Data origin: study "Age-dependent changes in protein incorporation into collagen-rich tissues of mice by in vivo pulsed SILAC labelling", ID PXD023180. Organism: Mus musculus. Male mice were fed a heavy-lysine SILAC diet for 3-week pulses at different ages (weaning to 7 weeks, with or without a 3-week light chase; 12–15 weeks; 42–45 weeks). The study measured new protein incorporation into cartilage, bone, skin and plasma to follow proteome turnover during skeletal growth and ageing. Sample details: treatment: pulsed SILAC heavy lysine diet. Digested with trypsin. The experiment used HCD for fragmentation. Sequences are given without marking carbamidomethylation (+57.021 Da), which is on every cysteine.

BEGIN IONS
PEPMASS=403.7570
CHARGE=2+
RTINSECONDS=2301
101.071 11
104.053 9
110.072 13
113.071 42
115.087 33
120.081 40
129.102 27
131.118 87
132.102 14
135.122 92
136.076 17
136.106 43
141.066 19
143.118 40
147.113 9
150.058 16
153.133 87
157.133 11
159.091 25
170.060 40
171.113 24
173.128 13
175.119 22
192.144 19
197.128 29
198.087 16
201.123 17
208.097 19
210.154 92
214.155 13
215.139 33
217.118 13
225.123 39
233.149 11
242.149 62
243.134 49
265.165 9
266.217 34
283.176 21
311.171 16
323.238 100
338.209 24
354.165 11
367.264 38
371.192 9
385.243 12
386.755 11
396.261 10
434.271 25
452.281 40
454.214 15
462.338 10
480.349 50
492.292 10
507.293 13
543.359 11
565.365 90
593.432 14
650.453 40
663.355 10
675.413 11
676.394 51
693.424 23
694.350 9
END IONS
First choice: LQIELGK(+6.02)
Confidence: moderate, 75%
Lower-ranked matches: LQIEIGK(+6.02) [very weak, 20%]
I/L variants: identical fragment masses.
Measured neutral mass: 805.499 Da
Peak annotations for the leading candidate: 101.07 Q immonium, 135.12 y1-H2O, 136.11 y1-NH3, 153.13 y1, 192.14 y2-H2O, 210.15 y2, 214.16 a2, 225.12 b2-NH3, 242.15 b2, 323.24 y3, 338.21 b3-NH3, 371.19 int. QIE, 434.27 y4-H2O, 452.28 y4, 565.37 y5, 675.41 y6-H2O, 676.39 y6-NH3, 693.42 y6